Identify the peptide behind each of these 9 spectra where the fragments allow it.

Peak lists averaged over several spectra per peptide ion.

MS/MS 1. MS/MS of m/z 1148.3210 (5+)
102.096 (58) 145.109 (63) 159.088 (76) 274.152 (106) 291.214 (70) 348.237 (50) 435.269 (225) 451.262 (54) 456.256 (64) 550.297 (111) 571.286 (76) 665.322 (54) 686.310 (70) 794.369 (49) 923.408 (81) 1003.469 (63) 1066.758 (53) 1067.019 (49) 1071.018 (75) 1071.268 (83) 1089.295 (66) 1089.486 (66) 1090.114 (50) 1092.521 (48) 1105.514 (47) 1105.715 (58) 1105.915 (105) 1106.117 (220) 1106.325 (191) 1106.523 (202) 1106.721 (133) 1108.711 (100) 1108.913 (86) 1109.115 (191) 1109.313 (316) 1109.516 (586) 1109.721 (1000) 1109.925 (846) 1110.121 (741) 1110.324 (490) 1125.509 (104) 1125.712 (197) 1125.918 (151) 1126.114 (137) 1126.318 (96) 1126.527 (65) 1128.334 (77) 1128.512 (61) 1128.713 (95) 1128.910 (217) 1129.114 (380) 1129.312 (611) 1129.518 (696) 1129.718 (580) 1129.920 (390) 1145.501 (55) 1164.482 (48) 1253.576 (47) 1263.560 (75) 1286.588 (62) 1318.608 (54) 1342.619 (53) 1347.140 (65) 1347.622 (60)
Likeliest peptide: (itraq4)-EIS(ph)DDEAEEEK(itraq4)GEK(itraq4)EEEDK(itraq4)EDEEK(itraq4)PK(itraq4)IEDVGS(ph)DEEDDSGK(itraq4)
How sure: very likely
Competing matches: none
Modifications: an iTRAQ 4-plex tag on the N-terminus, phosphorylation on S3, an iTRAQ 4-plex tag on K11, an iTRAQ 4-plex tag on K14, an iTRAQ 4-plex tag on K19, an iTRAQ 4-plex tag on K24, an iTRAQ 4-plex tag on K26, phosphorylation on S32 and an iTRAQ 4-plex tag on K40
Formula: C211[13C]21H372N53[15N]7O103P2
Bond coverage: 8 of 39
Interpreted peaks: 145.109 is whole tag; 274.152 is b1+; 291.214 is y1+; 348.237 is y2+; 435.269 is y3+; 456.256 is b3-H3PO4+; 550.297 is y4+; 571.286 is b4-H3PO4+; 665.322 is y5+; 686.310 is b5-H3PO4+; 794.369 is y6+; 923.408 is y7+; 1067.019 is b15-H3PO4++; 1164.482 is y10-H3PO4+; 1253.576 is b18-H3PO4++

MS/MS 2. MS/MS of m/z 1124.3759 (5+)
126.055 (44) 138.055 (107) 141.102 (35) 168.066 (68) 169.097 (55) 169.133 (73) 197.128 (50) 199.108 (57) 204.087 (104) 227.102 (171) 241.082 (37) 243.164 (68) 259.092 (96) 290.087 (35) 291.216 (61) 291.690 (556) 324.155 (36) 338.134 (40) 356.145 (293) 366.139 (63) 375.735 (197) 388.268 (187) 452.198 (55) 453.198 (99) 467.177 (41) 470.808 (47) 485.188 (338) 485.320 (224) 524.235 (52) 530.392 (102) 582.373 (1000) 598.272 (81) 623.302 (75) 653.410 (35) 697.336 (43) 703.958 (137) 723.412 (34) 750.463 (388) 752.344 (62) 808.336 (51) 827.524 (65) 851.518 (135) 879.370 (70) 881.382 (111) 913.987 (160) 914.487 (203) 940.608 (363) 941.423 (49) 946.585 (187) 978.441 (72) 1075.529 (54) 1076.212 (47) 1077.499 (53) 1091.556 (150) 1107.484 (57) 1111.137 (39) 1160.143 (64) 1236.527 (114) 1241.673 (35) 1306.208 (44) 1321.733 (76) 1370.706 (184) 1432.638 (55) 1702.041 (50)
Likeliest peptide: (itraq4)-K(itraq4)IPEAIPPK(itraq4)PES(ph)PPPEVYEEPEEEIVPEEPPEEAVEEPVPAPPPK(itraq4)
How sure: very likely
Competing matches: none
Modifications: an iTRAQ 4-plex tag on the N-terminus, an iTRAQ 4-plex tag on K1, an iTRAQ 4-plex tag on K9, phosphorylation on S12 and an iTRAQ 4-plex tag on K45
Formula: C243[13C]12H395N52[15N]4O83P
Bond coverage: 16 of 44
Interpreted peaks: 141.102 is internal PA-CO; 169.097 is internal PA; 169.133 is internal VP-CO; 197.128 is internal VP; 199.108 is internal PE-CO; 227.102 is internal PE; 241.082 is internal EE-H2O; 243.164 is y3++; 259.092 is internal EE; 291.216 is y1+; 291.690 is y4++; 324.155 is internal PPE; 338.134 is internal EEP-H2O; 356.145 is internal EEP; 375.735 is y6++; 388.268 is y2+; 453.198 is internal PEEP; 470.808 is b6++; 485.188 is internal EEPE; 485.320 is y3+; 524.235 is internal PPEEA; 530.392 is b2+; 582.373 is y4+; 598.272 is internal PEEEI; 623.302 is internal PPEEAV; 653.410 is y5+; 697.336 is internal PEEEIV; 703.958 is b9++; 750.463 is y6+; 827.524 is b5+; 851.518 is b12-H3PO4++; 913.987 is y16++; 914.487 is y16++ isotope; 940.608 is b6+; 946.585 is y8+; 1091.556 is y19++; 1160.143 is b17++; 1241.673 is b18++; 1321.733 is b20-H3PO4++; 1370.706 is b20++; 1702.041 is b12-H3PO4+

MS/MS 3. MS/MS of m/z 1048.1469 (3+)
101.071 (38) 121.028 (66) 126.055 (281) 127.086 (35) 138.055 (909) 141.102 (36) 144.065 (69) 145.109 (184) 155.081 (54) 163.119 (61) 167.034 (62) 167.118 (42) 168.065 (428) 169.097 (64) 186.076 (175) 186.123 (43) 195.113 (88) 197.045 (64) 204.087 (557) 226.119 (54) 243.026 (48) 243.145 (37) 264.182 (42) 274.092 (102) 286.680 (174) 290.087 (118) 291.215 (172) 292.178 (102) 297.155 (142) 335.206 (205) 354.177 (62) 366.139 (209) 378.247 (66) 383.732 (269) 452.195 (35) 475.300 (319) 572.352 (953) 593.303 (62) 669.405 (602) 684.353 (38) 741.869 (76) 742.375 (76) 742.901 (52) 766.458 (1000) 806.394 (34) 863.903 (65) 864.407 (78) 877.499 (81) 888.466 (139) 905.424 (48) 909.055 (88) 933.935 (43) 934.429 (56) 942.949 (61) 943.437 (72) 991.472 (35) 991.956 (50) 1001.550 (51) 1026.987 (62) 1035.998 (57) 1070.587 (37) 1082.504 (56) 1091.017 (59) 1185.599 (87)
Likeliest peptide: (itraq4)-FPVREDLS(ph)DVTDEDT(ph)GPAQPPPPSK(itraq4)
How sure: likely
Competing matches: (itraq4)-FPVREDLS(ph)DVT(ph)DEDTGPAQPPPPSK(itraq4) - long shot
Interpreted peaks for the leading candidate: 101.071 is immonium Q; 127.086 is internal GP-CO; 141.102 is internal PA-CO; 145.109 is whole tag; 155.081 is internal GP; 167.118 is internal PP-CO; 169.097 is internal PA; 195.113 is internal PP; 226.119 is internal QP; 264.182 is a1+; 286.680 is y4++; 291.215 is y1+; 292.178 is b1+; 297.155 is internal PAQ; 335.206 is y5++; 354.177 is internal GPAQ; 378.247 is y2+; 383.732 is y6++; 475.300 is y3+; 572.352 is y4+; 593.303 is b9-H3PO4++; 669.405 is y5+; 766.458 is y6+; 888.466 is b6+; 1001.550 is b7+; 1185.599 is b9-H3PO4+

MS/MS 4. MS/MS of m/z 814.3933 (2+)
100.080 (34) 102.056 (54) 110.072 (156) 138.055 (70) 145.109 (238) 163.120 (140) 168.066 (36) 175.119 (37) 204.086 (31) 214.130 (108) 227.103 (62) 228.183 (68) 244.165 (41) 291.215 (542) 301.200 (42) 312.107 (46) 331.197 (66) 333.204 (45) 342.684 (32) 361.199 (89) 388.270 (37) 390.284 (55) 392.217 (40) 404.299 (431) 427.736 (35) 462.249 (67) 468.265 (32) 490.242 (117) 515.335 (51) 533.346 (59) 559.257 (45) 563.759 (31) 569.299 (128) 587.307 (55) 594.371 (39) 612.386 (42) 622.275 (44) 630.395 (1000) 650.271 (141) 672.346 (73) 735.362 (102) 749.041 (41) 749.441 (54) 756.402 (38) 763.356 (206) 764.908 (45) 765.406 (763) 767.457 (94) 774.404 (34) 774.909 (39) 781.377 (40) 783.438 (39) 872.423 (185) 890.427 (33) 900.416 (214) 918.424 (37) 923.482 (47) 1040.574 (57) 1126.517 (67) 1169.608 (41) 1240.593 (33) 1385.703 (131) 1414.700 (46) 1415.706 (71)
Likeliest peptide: (itraq4)-S(ph)FEC(cam)LHPEIK(itraq4)
How sure: near certain
Competing matches: none
Modifications: an iTRAQ 4-plex tag on the N-terminus, phosphorylation on S1, carbamidomethylation on C4 and an iTRAQ 4-plex tag on K10
Formula: C64[13C]6H111N16[15N]2O22PS
Bond coverage: 8 of 9
Interpreted peaks: 102.056 is immonium E; 110.072 is immonium H; 145.109 is whole tag; 227.103 is internal PE; 291.215 is y1+; 312.107 is b1+; 361.199 is b2-H3PO4+; 404.299 is y2+; 490.242 is b3-H3PO4+; 515.335 is y3-H2O+; 533.346 is y3+; 563.759 is b8-H3PO4++; 612.386 is y4-H2O+; 630.395 is y4+; 650.271 is b4-H3PO4+; 749.441 is y5-H2O+; 763.356 is b5-H3PO4+; 765.406 is prec-H3PO4++; 767.457 is y5+; 900.416 is b6-H3PO4+; 1040.574 is y7+; 1126.517 is b8-H3PO4+; 1169.608 is y8+

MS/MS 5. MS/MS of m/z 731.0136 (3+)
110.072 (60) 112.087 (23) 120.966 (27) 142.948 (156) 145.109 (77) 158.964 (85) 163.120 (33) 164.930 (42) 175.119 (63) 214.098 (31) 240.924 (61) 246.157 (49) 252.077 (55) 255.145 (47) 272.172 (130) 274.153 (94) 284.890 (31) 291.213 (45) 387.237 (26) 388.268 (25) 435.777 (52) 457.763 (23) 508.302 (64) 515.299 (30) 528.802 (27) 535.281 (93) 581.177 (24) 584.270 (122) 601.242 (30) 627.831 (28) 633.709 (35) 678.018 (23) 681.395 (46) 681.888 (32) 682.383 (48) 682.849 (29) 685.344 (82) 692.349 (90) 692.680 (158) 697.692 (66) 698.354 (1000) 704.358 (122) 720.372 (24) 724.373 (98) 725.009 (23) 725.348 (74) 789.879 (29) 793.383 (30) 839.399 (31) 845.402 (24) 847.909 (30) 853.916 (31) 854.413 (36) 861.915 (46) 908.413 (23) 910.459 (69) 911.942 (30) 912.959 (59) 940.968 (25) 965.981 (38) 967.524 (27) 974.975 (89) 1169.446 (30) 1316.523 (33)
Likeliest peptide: (itraq4)-EIQNGTLRES(ph)DSEHVPR
How sure: near certain
Competing matches: none
Modifications: an iTRAQ 4-plex tag on the N-terminus and phosphorylation on S10
Formula: C84[13C]3H144N28[15N]O35P
Bond coverage: 9 of 16
Interpreted peaks: 110.072 is immonium H; 112.087 is immonium R-NH3; 145.109 is whole tag; 175.119 is y1+; 246.157 is a1+; 255.145 is y2-NH3+; 272.172 is y2+; 274.153 is b1+; 387.237 is b2+; 508.302 is y4+; 515.299 is b3+; 528.802 is b8++; 627.831 is b10-H3PO4++; 685.344 is b11-H3PO4++; 698.354 is prec-H3PO4+++; 704.358 is y12-H3PO4++; 724.373 is y6+; 725.009 is prec-H2O+++; 725.348 is prec-NH3+++; 789.879 is y14-H3PO4++; 793.383 is b13-H3PO4++; 839.399 is y7+; 853.916 is y15-H3PO4++; 854.413 is y15-H3PO4++ isotope; 861.915 is b14-H3PO4++; 908.413 is y8-H3PO4+; 910.459 is y16-H3PO4++

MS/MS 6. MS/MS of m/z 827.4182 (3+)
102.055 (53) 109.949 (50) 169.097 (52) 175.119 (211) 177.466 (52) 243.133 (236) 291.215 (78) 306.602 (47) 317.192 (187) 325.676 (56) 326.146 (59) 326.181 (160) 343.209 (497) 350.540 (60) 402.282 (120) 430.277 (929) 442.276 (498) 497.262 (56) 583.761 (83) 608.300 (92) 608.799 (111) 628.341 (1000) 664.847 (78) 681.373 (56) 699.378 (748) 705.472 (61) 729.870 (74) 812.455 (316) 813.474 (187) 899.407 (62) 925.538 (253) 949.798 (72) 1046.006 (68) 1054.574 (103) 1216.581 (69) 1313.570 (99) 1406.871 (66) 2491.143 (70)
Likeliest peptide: (itraq4)-TALPTS(ph)GSSTGELELLAGEVPAR
How sure: long shot
Competing matches: (itraq4)-TALPTSGS(ph)STGELELLAGEVPAR - long shot; (itraq4)-TALPT(ph)SGSSTGELELLAGEVPAR - long shot; (itraq4)-TALPTSGSS(ph)TGELELLAGEVPAR - long shot
Interpreted peaks for the leading candidate: 102.055 is immonium E; 169.097 is internal PA; 175.119 is y1+; 243.133 is internal EL; 317.192 is b2+; 326.181 is y3-NH3+; 343.209 is y3+; 402.282 is a3+; 430.277 is b3+; 442.276 is y4+; 628.341 is y6+; 681.373 is y7-H2O+; 699.378 is y7+; 812.455 is y8+; 925.538 is y9+; 1054.574 is y10+; 1313.570 is b12+

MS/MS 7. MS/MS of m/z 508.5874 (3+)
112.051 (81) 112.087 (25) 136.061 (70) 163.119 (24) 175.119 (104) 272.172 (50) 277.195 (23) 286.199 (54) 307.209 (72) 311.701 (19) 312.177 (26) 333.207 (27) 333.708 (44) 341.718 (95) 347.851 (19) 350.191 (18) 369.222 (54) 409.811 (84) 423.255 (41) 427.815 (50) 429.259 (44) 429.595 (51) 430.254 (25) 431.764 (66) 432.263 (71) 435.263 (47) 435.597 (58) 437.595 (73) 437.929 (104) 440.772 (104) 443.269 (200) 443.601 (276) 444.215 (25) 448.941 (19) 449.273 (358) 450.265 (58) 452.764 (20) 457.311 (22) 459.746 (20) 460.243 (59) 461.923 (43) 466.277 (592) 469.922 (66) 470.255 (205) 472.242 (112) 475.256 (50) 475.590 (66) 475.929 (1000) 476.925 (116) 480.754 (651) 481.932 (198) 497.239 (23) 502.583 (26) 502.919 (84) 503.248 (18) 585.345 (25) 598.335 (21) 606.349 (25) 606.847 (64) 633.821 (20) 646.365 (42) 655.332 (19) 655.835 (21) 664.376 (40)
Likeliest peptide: (itraq4)-RRRS(ph)PT(ph)PPPR
How sure: near certain
Competing matches: none
Modifications: an iTRAQ 4-plex tag on the N-terminus, phosphorylation on S4 and phosphorylation on T6
Formula: C55[13C]3H104N23[15N]O20P2
Bond coverage: 6 of 9
Interpreted peaks: 112.087 is immonium R-NH3; 175.119 is y1+; 272.172 is y2+; 307.209 is b3++; 341.718 is b4-H3PO4++; 369.222 is y3+; 457.311 is b2+; 466.277 is y4+; 475.929 is prec-H3PO4+++; 480.754 is b6-H3PO4++; 502.583 is prec-H2O+++; 646.365 is y6-H3PO4+

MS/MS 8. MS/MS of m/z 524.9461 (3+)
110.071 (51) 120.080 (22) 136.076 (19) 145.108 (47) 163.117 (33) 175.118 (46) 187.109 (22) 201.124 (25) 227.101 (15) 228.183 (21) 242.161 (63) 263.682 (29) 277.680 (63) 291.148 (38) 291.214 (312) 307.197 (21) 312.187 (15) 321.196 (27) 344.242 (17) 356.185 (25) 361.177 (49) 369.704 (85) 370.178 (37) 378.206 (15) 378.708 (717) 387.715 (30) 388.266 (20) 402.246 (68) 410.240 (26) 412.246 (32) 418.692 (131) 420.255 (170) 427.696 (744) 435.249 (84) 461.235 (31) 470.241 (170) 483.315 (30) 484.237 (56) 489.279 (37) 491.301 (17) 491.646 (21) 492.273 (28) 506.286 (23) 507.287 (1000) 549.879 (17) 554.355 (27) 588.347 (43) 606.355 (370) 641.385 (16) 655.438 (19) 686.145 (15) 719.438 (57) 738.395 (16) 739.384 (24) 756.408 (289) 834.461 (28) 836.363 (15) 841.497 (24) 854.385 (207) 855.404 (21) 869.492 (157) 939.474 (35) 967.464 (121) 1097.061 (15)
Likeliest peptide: (itraq4)-RLS(ph)ASDIVSEK(itraq4)
How sure: near certain
Competing matches: none
Modifications: an iTRAQ 4-plex tag on the N-terminus, phosphorylation on S3 and an iTRAQ 4-plex tag on K11
Formula: C58[13C]6H114N17[15N]2O24P
Bond coverage: 7 of 10
Interpreted peaks: 145.108 is whole tag; 187.109 is internal VS; 242.161 is b3-H3PO4++; 277.680 is b4-H3PO4++; 291.148 is b3++; 291.214 is y1+; 321.196 is b5-H3PO4++; 361.177 is b5-H2O++; 378.708 is b6-H3PO4++; 402.246 is y2-H2O+; 418.692 is b6-H2O++; 420.255 is y2+; 427.696 is b6++; 435.249 is b7-H3PO4++; 483.315 is b3-H3PO4+; 484.237 is b7++; 489.279 is y3-H2O+; 507.287 is y3+; 554.355 is b4-H3PO4+; 588.347 is y4-H2O+; 606.355 is y4+; 641.385 is b5-H3PO4+; 719.438 is y5+; 756.408 is b6-H3PO4+; 834.461 is y6+; 854.385 is b6+; 869.492 is b7-H3PO4+; 939.474 is a7+; 967.464 is b7+

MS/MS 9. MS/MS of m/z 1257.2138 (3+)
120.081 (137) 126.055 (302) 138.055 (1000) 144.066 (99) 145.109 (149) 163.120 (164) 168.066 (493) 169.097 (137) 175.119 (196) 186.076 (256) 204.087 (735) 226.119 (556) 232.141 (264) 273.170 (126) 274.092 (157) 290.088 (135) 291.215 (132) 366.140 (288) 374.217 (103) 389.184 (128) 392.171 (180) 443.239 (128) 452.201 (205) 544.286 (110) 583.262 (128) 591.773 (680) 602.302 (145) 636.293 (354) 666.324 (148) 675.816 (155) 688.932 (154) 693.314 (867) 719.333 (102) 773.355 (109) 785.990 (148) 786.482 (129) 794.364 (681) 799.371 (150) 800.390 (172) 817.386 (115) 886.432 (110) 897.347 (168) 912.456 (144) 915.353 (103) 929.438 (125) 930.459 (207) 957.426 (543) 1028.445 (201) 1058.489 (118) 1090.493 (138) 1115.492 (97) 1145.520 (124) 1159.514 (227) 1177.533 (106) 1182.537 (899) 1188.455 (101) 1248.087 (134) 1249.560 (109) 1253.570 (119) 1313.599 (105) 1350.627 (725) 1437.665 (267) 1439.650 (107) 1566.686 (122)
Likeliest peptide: (itraq4)-QTS(ph)TGSELC(cam)SPGPGSGSFLEESPAPQYTGPFC(cam)GR
How sure: likely
Competing matches: (itraq4)-QTSTGS(ph)ELC(cam)SPGPGSGSFLEESPAPQYTGPFC(cam)GR - long shot; (itraq4)-QTST(ph)GSELC(cam)SPGPGSGSFLEESPAPQYTGPFC(cam)GR - long shot
Interpreted peaks for the leading candidate: 120.081 is immonium F; 145.109 is whole tag; 169.097 is internal PA; 175.119 is y1+; 226.119 is internal PQ; 232.141 is y2+; 273.170 is b1+; 374.217 is b2+; 389.184 is internal PQY; 392.171 is y3+; 443.239 is b3-H3PO4+; 544.286 is b4-H3PO4+; 583.262 is y10-NH3++; 591.773 is y10++; 636.293 is y5+; 675.816 is y12++; 693.314 is y6+; 719.333 is y13++; 794.364 is y7+; 817.386 is b7-H3PO4+; 897.347 is b7-H2O+; 915.353 is b7+; 930.459 is b8-H3PO4+; 957.426 is y8+; 1028.445 is b8+; 1090.493 is b9-H3PO4+; 1177.533 is b10-H3PO4+; 1182.537 is y10+; 1253.570 is y11+; 1350.627 is y12+; 1437.665 is y13+; 1566.686 is y14+

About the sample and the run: Sample: Mus musculus. Method used for fragmentation: HCD.